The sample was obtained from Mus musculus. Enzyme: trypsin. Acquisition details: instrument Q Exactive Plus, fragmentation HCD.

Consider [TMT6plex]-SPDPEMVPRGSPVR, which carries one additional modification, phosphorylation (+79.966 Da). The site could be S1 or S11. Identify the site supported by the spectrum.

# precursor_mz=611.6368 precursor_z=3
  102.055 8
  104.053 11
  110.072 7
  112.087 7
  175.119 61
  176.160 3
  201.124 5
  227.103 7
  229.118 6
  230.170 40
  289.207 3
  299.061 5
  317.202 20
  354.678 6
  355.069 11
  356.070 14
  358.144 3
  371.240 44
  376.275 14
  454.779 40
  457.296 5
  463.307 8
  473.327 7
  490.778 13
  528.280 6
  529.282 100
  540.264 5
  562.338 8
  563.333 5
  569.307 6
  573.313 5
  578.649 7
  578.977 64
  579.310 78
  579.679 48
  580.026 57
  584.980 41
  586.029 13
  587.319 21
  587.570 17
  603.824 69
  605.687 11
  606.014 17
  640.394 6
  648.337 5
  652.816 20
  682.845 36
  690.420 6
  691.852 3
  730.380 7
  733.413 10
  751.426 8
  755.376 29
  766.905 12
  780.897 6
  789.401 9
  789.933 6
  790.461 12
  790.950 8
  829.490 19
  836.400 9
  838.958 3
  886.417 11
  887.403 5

A modification at S11 accounts for b(3) at 529.282, y(11)++ at 652.816 and b(5) at 755.376, whereas one at S1 does not. Result: site S11, [TMT6plex]-SPDPEMVPRGS[Phospho]PVR.

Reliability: firm
Assigned peaks: E immonium = 102.055; M immonium = 104.053; R-NH3 immonium = 112.087; y(1) = 175.119; PE internal = 227.103; tag ion = 230.170; a(1) = 289.207; b(1) = 317.202; PEM internal = 358.144; y(3) = 371.240; y(9)-H3PO4++ = 490.778; b(3) = 529.282; prec-H3PO4+++ = 578.977; prec-H3PO4+++ isotope = 579.310; y(11)-H3PO4++ = 603.824; b(10)++ = 648.337; y(11)++ = 652.816; b(11)-H3PO4++ = 682.845; b(5) = 755.376; b(6) = 886.417